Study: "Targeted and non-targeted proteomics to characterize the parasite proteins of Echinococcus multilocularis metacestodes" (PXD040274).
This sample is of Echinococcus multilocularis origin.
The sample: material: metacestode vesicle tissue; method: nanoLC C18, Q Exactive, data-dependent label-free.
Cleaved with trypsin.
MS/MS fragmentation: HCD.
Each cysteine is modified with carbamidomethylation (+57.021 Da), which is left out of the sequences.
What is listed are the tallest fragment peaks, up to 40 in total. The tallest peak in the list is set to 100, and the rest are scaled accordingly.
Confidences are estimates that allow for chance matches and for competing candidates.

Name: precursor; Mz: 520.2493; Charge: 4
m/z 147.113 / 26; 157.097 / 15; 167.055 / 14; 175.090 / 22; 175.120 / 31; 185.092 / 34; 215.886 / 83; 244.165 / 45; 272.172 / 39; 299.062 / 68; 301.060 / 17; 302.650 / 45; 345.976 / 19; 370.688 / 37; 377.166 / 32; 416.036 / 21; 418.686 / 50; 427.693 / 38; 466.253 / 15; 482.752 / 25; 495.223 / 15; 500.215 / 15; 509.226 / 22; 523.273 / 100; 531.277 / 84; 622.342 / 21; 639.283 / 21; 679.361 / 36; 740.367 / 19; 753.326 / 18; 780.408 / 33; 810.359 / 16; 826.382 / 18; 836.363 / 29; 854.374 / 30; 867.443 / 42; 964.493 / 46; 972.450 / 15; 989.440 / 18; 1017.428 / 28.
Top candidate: SRHEENTYPPSTGVGGHPR, secure, 99%
Calculated monoisotopic mass: 2076.9726 Da; Error: -2.1 ppm; Explained intensity: 65%; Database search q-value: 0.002; Protein's organism: Echinococcus multilocularis; Termini: one end was not made by the enzyme; Order not shown by the fragments: S1-E5, G16-H17
Interpreted peaks:
175.12  y(1)
272.17  y(2)
466.25  y(4)
523.27  y(5)
622.34  y(6)
679.36  y(7)
780.41  y(8)
867.44  y(9)
964.49  y(10)
482.75  y(10) 2+
531.28  y(11) 2+
639.28  b(5)
753.33  b(6)
377.17  b(6) 2+
854.37  b(7)
427.69  b(7) 2+
1017.43  b(8)
509.23  b(8) 2+
836.36  b(7)-H2O
418.69  b(7)-H2O 2+
500.22  b(8)-H2O 2+
826.38  b(16)-H2O 2+
989.44  a(8)
157.10  internal GV
185.09  internal PS